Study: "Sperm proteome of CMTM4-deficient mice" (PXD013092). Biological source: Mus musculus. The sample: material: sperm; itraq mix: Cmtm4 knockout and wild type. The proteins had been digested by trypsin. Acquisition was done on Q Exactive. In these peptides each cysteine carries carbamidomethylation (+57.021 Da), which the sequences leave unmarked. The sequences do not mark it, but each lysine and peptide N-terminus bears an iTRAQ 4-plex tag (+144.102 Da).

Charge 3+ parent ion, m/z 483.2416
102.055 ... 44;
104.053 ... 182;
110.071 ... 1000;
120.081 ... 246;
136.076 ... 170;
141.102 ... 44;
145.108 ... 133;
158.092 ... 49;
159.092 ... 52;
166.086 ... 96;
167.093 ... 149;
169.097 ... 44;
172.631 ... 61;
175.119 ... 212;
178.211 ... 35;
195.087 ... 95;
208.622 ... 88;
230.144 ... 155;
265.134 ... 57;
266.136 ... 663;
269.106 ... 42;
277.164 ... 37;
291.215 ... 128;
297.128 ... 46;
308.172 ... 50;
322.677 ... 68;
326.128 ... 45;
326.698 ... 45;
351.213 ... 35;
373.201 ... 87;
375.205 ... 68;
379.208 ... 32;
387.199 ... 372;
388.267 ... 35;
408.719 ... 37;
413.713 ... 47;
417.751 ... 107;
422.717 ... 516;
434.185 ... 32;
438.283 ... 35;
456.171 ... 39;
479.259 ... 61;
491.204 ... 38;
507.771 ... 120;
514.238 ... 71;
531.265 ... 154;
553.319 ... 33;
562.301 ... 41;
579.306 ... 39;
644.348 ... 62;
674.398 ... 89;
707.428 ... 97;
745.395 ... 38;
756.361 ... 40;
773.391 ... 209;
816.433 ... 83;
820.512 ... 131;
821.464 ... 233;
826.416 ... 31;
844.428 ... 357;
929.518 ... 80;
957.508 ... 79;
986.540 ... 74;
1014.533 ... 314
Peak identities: 102.055 is E immonium, 104.053 is M immonium, 110.071 is H immonium, 120.081 is F immonium, 145.108 is intact tag, 166.086 is y1+, 167.093 is GH-CO internal, 195.087 is GH internal, 208.622 is b2++, 266.136 is b3++, 269.106 is HM internal, 297.128 is y2+, 308.172 is LGH internal, 322.677 is b4++, 326.128 is GHM internal, 379.208 is ALGH internal, 387.199 is b5++, 413.713 is b6-H2O++, 422.717 is b6++, 434.185 is y3+, 479.259 is b7++, 491.204 is y4+, 507.771 is b8++, 514.238 is b3-NH3+, 531.265 is b3+, 644.348 is b4+, 745.395 is a5+, 756.361 is b5-NH3+, 773.391 is b5+, 816.433 is a6+, 826.416 is b6-H2O+, 844.428 is b6+, 929.518 is a7+, 957.508 is b7+, 986.540 is a8+, 1014.533 is b8+
Best hit: RDDLEALGHMF
How sure: 99%
Next best: nothing close
Molecular formula: C60[13C]3H98N17[15N]O19S | Intensity explained: 72% | Cleavages seen: 9 of 10 | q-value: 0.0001 | Measured neutral mass: 1446.703 Da | Peptide ends: one end was not made by the enzyme